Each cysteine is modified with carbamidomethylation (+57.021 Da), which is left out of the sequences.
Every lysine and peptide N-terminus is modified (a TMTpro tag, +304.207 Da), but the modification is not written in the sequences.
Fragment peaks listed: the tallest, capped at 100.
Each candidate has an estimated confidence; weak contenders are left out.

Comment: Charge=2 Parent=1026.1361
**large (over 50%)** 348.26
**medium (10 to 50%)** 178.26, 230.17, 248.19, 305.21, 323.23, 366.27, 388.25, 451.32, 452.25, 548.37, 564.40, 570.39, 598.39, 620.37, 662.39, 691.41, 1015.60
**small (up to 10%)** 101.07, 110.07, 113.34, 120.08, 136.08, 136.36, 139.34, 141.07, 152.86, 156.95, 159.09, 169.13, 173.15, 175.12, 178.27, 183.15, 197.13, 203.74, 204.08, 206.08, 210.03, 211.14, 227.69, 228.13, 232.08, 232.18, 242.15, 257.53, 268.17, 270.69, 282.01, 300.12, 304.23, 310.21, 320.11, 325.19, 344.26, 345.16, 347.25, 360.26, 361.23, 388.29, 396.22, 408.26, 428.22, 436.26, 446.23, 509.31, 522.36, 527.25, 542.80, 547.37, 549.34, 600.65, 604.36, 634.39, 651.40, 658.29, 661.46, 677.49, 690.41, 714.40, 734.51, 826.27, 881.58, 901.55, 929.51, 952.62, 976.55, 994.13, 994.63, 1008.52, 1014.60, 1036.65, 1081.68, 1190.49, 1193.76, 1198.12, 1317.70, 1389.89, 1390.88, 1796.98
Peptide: M[+15.9949]PIPVIQAFGILK 99%
Monoisotopic mass: 2050.2510 Da; Mass error: +3.2 ppm; Cleavages seen: 9 of 12; Precursor neutral mass: 2050.258 Da
Annotation:
| m/z | ion |
|---|---|
| 451.32 | y1 |
| 452.25 | b1 |
| 598.39 | b3-64 |
| 305.21 | cleaved tag |
| 564.40 | y2 |
| 662.39 | b3 |
| 634.39 | a3 |
| 734.51 | y4 |
| 881.58 | y5 |
| 952.62 | y6 |
| 1193.76 | y8 |
| 677.49 | y3 |
| 120.08 | F immonium |
| 1389.89 | y10 |
| 994.13 | prec-64(2+) |
| 101.07 | Q immonium |
Apparently also in the isolation window: MLAAPINPSDINMIQGNYGLLPK, charge 3, m/z 1026.90; its peaks: y2 548.37, b2 549.34, b3 620.37, y3 661.46, b4 691.41, b6 901.55, y6 994.63, b7 1015.60

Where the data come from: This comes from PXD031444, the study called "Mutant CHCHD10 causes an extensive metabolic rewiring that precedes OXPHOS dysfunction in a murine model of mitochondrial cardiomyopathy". Taxon: Mus musculus. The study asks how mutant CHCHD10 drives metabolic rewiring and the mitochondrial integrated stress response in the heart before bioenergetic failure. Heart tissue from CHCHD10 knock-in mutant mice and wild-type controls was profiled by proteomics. Sample details: material: heart. The sample was digested using trypsin. For these measurements the instrument was Orbitrap Fusion Lumos and fragmentation was done by HCD.